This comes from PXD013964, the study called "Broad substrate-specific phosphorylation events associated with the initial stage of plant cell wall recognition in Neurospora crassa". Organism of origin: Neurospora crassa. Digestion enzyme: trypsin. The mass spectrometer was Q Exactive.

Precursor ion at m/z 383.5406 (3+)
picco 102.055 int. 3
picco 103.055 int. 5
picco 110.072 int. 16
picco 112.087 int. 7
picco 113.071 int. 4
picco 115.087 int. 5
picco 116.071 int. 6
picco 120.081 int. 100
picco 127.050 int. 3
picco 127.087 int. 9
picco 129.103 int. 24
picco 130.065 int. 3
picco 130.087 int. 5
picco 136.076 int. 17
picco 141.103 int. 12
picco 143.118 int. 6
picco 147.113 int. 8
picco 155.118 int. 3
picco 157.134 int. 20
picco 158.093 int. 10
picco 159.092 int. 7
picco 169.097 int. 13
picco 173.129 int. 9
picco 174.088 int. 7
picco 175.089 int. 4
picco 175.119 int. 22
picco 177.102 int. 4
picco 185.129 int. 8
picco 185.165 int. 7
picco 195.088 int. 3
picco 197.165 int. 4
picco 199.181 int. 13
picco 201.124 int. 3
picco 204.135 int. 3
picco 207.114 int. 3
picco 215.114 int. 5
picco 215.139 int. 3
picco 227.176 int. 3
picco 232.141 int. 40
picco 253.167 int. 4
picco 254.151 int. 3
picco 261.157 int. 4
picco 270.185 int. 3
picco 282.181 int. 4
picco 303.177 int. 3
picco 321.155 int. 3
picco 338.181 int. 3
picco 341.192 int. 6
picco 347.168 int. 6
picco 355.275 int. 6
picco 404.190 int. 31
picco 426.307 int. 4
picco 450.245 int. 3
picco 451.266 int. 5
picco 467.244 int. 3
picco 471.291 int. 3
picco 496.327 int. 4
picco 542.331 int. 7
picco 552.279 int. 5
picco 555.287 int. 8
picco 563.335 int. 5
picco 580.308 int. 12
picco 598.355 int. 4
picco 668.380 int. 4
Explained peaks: {"immonium R-NH3": 112.09, "immonium F": 120.08, "int. LA-CO": 157.13, "y1-NH3": 158.09, "y3++": 174.09, "y1": 175.12, "int. LA": 185.13, "int. LL-CO": 199.18, "y2-NH3": 215.11, "int. LL": 227.18, "y2": 232.14, "y3": 347.17, "b3": 355.28, "y4": 404.19, "b4": 426.31, "b6": 598.36}
First choice: KLLADGFGN(+0.98)GR, 0.99
Mods: deamidation on N9
Molecular formula: C50H81N15O16
Mass error: +1.2 ppm
Bonds covered: 7 of 10
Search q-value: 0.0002
Protein match: Ferrochelatase (NCU08291, Q7SA94)
Position in protein: 159-169
Organism: Neurospora crassa
Measured neutral mass: 1147.600 Da
Order not fixed by the main ion series: K1-L3, D5-G6